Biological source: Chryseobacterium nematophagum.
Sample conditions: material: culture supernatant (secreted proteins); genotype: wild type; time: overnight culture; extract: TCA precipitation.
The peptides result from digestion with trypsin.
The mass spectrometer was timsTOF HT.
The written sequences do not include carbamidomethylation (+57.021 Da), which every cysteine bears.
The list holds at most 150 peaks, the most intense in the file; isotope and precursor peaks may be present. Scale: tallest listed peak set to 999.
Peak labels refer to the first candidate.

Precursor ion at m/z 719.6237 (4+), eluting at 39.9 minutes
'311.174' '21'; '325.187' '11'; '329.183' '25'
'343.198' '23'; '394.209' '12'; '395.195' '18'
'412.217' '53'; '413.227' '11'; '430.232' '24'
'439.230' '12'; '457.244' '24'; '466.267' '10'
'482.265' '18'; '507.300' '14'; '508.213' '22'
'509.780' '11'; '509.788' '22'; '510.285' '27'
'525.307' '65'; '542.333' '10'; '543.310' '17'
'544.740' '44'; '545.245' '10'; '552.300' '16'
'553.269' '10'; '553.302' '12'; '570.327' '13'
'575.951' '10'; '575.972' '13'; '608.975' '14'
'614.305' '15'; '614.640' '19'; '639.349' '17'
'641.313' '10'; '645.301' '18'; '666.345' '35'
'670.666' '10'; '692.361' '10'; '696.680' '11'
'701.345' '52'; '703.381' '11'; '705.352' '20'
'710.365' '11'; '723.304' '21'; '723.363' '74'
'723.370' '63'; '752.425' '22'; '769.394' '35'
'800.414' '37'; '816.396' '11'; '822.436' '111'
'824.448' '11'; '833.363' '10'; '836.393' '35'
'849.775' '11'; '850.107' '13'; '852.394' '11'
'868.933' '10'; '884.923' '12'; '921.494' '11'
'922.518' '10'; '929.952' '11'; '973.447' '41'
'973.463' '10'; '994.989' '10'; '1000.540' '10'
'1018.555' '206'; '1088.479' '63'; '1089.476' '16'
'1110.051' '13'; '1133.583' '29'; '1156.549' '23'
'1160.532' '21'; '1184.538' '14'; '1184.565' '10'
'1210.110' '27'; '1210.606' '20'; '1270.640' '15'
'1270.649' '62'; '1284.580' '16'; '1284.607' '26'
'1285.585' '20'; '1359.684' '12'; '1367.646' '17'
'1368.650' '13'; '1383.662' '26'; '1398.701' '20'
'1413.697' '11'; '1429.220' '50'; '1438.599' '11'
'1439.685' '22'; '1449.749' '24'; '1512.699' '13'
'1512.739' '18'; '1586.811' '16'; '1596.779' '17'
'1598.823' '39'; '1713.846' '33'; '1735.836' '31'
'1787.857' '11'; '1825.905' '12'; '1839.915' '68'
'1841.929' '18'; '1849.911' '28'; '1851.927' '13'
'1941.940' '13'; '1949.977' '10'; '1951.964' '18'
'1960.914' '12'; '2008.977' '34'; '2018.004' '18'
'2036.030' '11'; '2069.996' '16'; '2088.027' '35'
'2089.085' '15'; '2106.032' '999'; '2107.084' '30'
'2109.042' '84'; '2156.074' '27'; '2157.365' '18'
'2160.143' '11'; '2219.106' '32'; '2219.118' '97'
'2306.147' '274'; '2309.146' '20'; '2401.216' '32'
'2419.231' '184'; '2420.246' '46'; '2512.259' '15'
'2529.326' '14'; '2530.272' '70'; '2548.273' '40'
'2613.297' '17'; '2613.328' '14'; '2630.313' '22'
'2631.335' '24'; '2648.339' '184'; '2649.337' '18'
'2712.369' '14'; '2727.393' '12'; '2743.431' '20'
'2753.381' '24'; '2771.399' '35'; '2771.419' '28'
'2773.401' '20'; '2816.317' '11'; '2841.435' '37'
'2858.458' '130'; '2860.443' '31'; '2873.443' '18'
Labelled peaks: y4 at 482.265, y6 +PS at 666.345, y7 +G at 723.370, y8 +V at 822.436, y9 +V at 921.494, y10 +P at 1018.555, y10^2+ at 509.788, y11 +D at 1133.583, y12 +H at 1270.640, y13^2+ +L at 692.361, y16 +SGA at 1598.823, y17 +D at 1713.846, y19 +TH at 1951.964, y20 +G at 2008.977, y21 +P at 2106.032, y22 +I at 2219.106, y22^2+ at 1110.051, y23 +S at 2306.147, y23^3+ at 769.394, y24 +I at 2419.231, y24^2+ at 1210.110, y25^3+ +Q at 849.775, y26 +T at 2648.339, b3 +NIT at 329.183, b4 +Q at 457.244, b5 +I at 570.327, y7-H2O at 705.352, y10-H2O at 1000.540, y21-H2O at 2088.027, y24-H2O at 2401.216, y25-NH3 at 2530.272, y26-H2O at 2630.313, y27-H2O at 2743.431, b3-H2O at 311.174, b4-H2O at 439.230, b6-H2O at 639.349, b7-H2O at 752.425, b18-H2O at 1839.915, b20-H2O at 2036.030, b27-NH3 at 2712.369, a5 at 542.333, internal-ITQ-H2O at 325.187, internal-ITQ at 343.198, internal-TQIS at 430.232, internal-PGTHD at 508.213, y25^3+ iso1 at 850.107, y24^2+ iso1 at 1210.606, y24 iso1 at 2420.246, y26-H2O iso1 at 2631.335, y26 iso1 at 2649.337
Peptide: NITQISIPGTHDSGALHDPVVGPSYTAK
Est. probability: 99%
Calculated mass: 2874.4512 Da
Precursor error: +5.0 ppm
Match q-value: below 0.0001
Precursor neutral mass: 2874.466 Da
Order not fixed by the main ion series: N1-I2, T10-H11, S13-A15, P23-S24, Y25-K28